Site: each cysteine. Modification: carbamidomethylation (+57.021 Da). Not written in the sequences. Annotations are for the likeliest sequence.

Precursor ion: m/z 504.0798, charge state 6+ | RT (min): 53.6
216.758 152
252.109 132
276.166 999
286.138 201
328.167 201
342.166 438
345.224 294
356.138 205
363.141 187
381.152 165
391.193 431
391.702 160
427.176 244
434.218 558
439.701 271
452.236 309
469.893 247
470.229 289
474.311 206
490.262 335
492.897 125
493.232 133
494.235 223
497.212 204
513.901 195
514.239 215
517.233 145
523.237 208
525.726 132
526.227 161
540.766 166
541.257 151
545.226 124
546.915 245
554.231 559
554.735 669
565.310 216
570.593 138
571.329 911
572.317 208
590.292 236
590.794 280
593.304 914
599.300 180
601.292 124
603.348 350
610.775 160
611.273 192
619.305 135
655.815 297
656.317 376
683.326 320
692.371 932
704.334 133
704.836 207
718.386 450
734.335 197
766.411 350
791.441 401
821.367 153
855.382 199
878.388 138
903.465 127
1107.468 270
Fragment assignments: {"342.166": "b5 2+", "345.224": "y3", "363.141": "ENH-H2O internal", "381.152": "ENH internal", "391.702": "b6 2+", "469.893": "b11 3+", "470.229": "b11 3+ iso1", "490.262": "b8-NH3 2+", "523.237": "b12 3+", "540.766": "y9-H2O 2+", "541.257": "y9-NH3 2+", "546.915": "b13 3+", "570.593": "b14 3+", "571.329": "y5", "590.292": "y10-H2O 2+", "590.794": "y10-NH3 2+", "599.300": "y10 2+", "683.326": "b5", "704.334": "b11 2+", "704.836": "b11 2+ iso1", "718.386": "y6", "855.382": "b14 2+"}
Peptide: ERPYHVTICNHCAAIVENHFPEAVR - 90%
Mods: only the fixed ones
Molecular formula: C131H199N41O38S2
Precursor error: +0.3 ppm
Share of listed intensity explained: 33%
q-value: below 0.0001
Species: Streptococcus mutans
Order not shown by the fragments: E1-H5, T7-H11, V16-H19, P21-E22, A23-R25

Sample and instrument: Sample: Streptococcus mutans serotype C. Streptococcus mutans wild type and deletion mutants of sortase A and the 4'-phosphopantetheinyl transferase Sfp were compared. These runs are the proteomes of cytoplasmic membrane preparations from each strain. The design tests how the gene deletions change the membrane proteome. Sample details: material: cytoplasmic membrane; medium: Terleckyj defined medium; genotype: srtA deletion. Enzyme used for proteolysis: trypsin. Source instrument: Q Exactive HF.